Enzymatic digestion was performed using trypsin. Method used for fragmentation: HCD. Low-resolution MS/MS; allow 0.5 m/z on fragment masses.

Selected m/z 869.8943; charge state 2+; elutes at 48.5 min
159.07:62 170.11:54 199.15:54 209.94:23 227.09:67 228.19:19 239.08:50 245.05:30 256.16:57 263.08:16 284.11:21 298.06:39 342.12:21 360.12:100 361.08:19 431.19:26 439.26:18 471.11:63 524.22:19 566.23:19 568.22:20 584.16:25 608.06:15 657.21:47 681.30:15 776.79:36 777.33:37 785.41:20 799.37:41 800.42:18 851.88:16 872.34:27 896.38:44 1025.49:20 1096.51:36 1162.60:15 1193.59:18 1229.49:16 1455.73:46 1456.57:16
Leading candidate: WPPEDEISKPEAPED, 99%
Modified residues: none; Formula: C77H111N17O29; Intensity explained: 39%; Bonds covered: 9 of 14; Residues whose order the peaks leave open: P3-E4, D5-I7, P10-E11, E14-D15
Ion assignments: 245.05 y2-H2O, 256.16 a2, 263.08 y2, 284.11 b2, 342.12 y3-H2O, 360.12 y3, 361.08 y3 13C, 431.19 y4, 657.21 y6, 777.33 y14²⁺, 785.41 y7, 872.34 y8, 1162.60 b10-NH3, 1229.49 y11, 1455.73 y13, 1456.57 y13 13C